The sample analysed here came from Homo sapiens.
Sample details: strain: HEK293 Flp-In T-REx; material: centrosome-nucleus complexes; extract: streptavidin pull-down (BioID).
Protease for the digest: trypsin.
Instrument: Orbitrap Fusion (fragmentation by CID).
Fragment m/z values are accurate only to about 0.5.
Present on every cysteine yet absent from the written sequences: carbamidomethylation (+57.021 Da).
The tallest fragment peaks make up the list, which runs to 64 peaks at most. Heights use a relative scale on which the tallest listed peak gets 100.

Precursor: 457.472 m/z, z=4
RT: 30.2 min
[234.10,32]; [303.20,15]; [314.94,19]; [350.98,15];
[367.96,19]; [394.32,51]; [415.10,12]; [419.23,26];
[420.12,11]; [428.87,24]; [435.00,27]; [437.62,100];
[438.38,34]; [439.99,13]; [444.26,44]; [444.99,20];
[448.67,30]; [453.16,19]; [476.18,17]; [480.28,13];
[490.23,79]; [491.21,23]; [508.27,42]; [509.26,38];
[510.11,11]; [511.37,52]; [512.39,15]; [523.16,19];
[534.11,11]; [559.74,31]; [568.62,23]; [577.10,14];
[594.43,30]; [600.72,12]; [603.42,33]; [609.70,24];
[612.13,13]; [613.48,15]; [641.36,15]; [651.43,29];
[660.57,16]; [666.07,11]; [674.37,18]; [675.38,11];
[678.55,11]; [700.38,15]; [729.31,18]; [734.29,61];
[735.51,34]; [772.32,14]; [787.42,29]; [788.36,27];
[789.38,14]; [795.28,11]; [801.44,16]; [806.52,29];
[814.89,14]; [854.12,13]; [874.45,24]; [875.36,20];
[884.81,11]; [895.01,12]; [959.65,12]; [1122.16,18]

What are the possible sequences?
EIHGAPSNFSSSHLESK
Probability correct: 0.99

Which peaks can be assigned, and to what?
234.10 -> y(2); 303.20 -> b(6) 2+; 394.32 -> y(7) 2+; 419.23 -> b(4)-H2O; 437.62 -> y(8) 2+; 453.16 -> precursor-H2O 4+; 476.18 -> y(4); 480.28 -> a(5); 490.23 -> b(5)-H2O; 491.21 -> b(5)-H2O isotope; 508.27 -> b(5); 511.37 -> y(9) 2+; 568.62 -> y(10) 2+; 612.13 -> y(11) 2+; 613.48 -> y(5); 660.57 -> y(12) 2+; 674.37 -> b(7)-H2O; 700.38 -> y(6); 787.42 -> y(7); 806.52 -> b(8); 874.45 -> y(8)

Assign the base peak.
The m/z 437.62 peak is y(8) 2+, meaning the last 8 residues (SSSHLESK), charge 2+.

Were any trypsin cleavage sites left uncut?
Missed cleavages: none.